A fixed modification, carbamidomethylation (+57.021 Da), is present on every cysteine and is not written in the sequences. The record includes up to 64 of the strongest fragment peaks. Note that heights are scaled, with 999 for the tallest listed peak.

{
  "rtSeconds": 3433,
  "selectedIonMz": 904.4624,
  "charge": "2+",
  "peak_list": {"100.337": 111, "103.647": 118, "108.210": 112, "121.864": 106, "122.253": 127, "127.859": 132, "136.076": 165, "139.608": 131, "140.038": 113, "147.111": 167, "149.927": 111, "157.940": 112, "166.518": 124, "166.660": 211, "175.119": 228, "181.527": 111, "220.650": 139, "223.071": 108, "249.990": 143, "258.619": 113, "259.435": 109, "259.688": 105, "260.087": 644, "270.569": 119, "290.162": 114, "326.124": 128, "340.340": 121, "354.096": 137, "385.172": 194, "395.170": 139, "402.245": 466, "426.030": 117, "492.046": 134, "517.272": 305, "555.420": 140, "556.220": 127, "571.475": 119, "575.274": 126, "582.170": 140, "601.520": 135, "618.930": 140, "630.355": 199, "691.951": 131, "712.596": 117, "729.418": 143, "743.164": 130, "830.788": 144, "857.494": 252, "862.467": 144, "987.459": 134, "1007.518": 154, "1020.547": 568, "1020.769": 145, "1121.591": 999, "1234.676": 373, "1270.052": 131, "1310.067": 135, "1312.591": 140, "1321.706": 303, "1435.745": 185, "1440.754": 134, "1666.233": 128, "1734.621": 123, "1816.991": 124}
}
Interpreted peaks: 175.119 y1, 402.245 y3, 517.272 y4, 630.355 y5, 729.418 y6, 1020.547 y8, 1121.591 y9, 1234.676 y10, 1321.706 y11, 1435.745 y12, 260.087 b3, 136.076 imm(Y)
Best match: SDGLNSLTYQVLDVQR (0.99)
Modified residues: none; Monoisotopic mass: 1806.9112 Da; Organism: Homo sapiens

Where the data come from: The sample was prepared from Homo sapiens. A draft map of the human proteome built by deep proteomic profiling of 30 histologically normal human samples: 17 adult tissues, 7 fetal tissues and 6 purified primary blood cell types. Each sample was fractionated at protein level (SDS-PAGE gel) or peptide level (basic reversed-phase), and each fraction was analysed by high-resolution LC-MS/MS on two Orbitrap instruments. Experimental condition: clinical group: histologically normal; time: adult; material: liver; extract: basic reversed-phase peptide fractionation; method: basic reversed-phase fractionation, LTQ Orbitrap Velos; fraction: 24. Note that fragmentation was by HCD.